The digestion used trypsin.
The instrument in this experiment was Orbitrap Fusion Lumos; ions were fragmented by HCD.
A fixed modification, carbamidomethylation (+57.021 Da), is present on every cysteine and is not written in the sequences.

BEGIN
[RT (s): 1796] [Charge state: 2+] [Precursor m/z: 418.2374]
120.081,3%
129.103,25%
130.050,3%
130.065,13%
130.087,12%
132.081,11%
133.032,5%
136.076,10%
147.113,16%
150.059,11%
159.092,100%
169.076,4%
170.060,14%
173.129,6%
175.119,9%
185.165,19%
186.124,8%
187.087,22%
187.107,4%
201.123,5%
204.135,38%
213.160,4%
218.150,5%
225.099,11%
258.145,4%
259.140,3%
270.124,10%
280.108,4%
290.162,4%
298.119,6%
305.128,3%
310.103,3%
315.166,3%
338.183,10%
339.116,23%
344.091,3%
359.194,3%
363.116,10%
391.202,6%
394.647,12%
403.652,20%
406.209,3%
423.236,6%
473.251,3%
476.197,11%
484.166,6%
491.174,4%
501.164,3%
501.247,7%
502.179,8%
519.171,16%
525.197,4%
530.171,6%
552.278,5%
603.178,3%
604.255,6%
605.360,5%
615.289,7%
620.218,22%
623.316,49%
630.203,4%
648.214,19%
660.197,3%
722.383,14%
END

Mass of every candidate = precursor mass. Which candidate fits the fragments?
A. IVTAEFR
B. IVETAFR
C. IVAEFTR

Final answer: C, IVAEFTR. Matches (b and y ions) = 4 for A, 4 for B and 6 for C.

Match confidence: 99%
What each peak is: F immonium = 120.081, y1 = 175.119, a2 = 185.165, b2 = 213.160, y2-NH3 = 259.140, y3-NH3 = 406.209, y3 = 423.236, y4 = 552.278, y5 = 623.316, y6 = 722.383